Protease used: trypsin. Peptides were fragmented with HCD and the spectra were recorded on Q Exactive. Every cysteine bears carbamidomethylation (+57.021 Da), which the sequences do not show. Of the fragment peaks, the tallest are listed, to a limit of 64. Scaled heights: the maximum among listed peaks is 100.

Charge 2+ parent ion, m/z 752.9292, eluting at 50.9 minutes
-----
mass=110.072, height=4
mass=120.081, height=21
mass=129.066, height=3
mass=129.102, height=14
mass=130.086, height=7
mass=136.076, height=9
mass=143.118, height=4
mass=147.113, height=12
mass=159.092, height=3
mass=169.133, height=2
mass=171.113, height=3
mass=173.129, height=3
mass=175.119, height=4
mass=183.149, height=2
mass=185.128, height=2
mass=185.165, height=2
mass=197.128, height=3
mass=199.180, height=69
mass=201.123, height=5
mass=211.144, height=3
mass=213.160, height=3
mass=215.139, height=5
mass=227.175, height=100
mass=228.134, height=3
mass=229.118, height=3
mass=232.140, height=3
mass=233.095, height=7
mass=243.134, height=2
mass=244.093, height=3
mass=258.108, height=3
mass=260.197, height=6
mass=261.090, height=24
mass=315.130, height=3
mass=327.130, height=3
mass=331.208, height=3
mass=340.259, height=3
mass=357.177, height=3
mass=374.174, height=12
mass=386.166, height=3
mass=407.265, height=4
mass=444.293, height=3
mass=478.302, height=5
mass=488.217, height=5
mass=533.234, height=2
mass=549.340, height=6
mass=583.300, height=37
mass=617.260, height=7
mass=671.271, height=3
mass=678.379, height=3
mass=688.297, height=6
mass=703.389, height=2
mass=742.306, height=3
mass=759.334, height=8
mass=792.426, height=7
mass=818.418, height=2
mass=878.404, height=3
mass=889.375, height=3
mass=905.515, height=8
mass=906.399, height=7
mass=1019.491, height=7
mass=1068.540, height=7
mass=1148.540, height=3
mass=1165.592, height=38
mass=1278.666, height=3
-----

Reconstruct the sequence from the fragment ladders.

Precursor at m/z 752.9292 and 2+, hence neutral mass 1503.844 Da.

Here is the y series, read from the C-terminus and starting from water plus a proton (19.018):
y1 147.113: +128.095 = K
y2 260.197: +113.084 = L/I
y3 407.265: +147.068 = F
y4 478.302: +71.037 = A
y5 549.340: +71.038 = A
y6 678.379: +129.039 = E
y7 792.426: +114.047 = N
y8 905.515: +113.089 = L/I
y9 1068.540: +163.025 = M(+31.99)
y10 1165.592: +97.052 = P
y11 1278.666: +113.074 = L/I
MH+ minus the last y ion: 226.19 = maybe L/I + L/I

b series | from N-terminus | start H+ (1.007):
b2 227.175: +226.168 = maybe L/I + L/I
b3 340.259: +113.084 = L/I

Sequence with mass gaps: {226.168}LPM[Dioxidation]LNEAAFLK. Mass does not tell L from I, so L stands for either.

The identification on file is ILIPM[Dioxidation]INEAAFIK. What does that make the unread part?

The gap of 226.168 is IL, calculated 226.168.
Whole peptide: calculated 1503.837 Da, measured 1503.844.

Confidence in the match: 90%
Annotation:
b2: 227.175
a2: 199.180
y10: 1165.592
y10++: 583.300
internal PM[Dioxidation]: 261.090
imm. F: 120.081
y1-H2O: 129.102
y1: 147.113
internal IPM[Dioxidation]: 374.174
y8: 905.515
internal PM[Dioxidation]-CO: 233.095
y1-NH3: 130.086
y9: 1068.540
internal PM[Dioxidation]INE: 617.260
y7: 792.426
y2: 260.197
internal PM[Dioxidation]INEA: 688.297
y5: 549.340
internal PM[Dioxidation]IN: 488.217
y4: 478.302
y3: 407.265
b3: 340.259
internal NEA: 315.130
internal IN: 228.134
internal NE: 244.093
internal IP: 211.144
internal INE: 357.177
internal NEAA: 386.166
y6: 678.379
y11: 1278.666
internal IP-CO: 183.149